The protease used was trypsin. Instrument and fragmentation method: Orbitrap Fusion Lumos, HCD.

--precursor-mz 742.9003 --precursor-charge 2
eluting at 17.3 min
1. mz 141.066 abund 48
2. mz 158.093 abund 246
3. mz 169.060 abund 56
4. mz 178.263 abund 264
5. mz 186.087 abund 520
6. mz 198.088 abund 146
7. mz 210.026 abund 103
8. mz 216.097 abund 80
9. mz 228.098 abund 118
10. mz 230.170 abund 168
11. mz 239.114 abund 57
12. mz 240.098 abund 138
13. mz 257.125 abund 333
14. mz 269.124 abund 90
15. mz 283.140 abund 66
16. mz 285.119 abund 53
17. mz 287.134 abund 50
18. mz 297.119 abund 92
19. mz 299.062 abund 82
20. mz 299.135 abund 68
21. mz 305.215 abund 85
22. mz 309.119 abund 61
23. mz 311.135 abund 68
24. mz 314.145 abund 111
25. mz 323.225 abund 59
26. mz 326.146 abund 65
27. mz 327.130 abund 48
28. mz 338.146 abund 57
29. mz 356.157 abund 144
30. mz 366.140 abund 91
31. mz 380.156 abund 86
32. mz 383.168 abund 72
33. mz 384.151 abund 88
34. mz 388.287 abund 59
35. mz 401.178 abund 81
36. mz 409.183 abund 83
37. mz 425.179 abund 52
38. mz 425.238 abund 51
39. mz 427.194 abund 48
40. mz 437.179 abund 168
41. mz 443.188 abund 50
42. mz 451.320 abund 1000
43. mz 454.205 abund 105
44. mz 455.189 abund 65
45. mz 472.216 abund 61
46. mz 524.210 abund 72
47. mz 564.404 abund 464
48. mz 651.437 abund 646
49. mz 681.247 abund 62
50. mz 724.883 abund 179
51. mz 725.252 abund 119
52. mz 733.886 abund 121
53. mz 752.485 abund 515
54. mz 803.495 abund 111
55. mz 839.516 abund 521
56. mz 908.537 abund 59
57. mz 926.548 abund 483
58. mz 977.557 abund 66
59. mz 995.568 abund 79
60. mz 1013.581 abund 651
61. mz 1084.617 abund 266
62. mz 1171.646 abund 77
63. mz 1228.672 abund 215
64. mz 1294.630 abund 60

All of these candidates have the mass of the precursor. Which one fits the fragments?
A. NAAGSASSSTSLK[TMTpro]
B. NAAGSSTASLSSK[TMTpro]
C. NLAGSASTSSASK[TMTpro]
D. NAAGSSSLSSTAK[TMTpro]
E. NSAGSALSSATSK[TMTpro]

The peptide is NAAGSASSSTSLK[TMTpro] (A).

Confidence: secure, 99%
Fragment annotation:
451.320 y1
564.404 y2
651.437 y3
752.485 y4
839.516 y5
926.548 y6
1013.581 y7
1084.617 y8
1171.646 y9
1228.672 y10
186.087 b2
257.125 b3
314.145 b4
401.178 b5
472.216 b6
908.537 y6-H2O
995.568 y7-H2O
169.060 b2-NH3
239.114 b3-H2O
240.098 b3-NH3
297.119 b4-NH3
383.168 b5-H2O
384.151 b5-NH3
454.205 b6-H2O
455.189 b6-NH3
158.093 a2
733.886 parent-H2O++
198.088 internal-AGS-H2O
216.097 internal-AGS
287.134 internal-AAGS
305.215 whole tag